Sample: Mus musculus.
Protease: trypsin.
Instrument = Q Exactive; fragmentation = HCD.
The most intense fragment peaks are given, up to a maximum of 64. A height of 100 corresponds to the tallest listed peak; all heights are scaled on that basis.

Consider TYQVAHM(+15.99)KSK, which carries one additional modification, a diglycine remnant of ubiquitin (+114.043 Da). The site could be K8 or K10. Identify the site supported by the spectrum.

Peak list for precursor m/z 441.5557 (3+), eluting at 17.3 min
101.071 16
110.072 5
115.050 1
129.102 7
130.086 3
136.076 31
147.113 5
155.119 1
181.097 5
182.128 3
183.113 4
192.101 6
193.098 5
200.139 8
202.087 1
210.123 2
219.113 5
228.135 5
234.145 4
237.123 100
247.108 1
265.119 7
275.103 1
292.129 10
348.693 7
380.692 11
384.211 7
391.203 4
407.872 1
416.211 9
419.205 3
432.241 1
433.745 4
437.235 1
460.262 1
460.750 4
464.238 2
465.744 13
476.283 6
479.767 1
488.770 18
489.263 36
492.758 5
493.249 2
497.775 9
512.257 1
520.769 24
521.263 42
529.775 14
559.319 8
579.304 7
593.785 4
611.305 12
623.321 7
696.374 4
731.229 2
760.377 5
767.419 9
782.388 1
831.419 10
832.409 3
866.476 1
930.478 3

Modification site K8, peptide TYQVAHM(+15.99)K(+114.04)SK. y1 at 147.113 and y2 at 234.145 will fit K8 but will not fit K10.

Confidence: very high
Annotation:
237.123  a2
521.263  y8-NH3^2
136.076  Imm-Y
520.769  y8-H2O^2
101.071  Imm-Q
529.775  y8^2
465.744  y7^2
611.305  y9^2
380.692  y5^2
292.129  internal-YQ
831.419  y6
416.211  y6^2
497.775  y8-CH4SO^2
767.419  y6-CH4SO
559.319  y4-CH4SO
200.139  internal-QV-CO
348.693  y5-CH4SO^2
129.102  y1-H2O
265.119  b2
579.304  y9-CH4SO^2
623.321  y4
384.211  y6-CH4SO^2
476.283  y3
110.072  Imm-H
147.113  y1
760.377  y5
228.135  internal-QV
433.745  y7-CH4SO^2
234.145  y2
930.478  y7
130.086  y1-NH3
247.108  b2-H2O
407.872  y9^3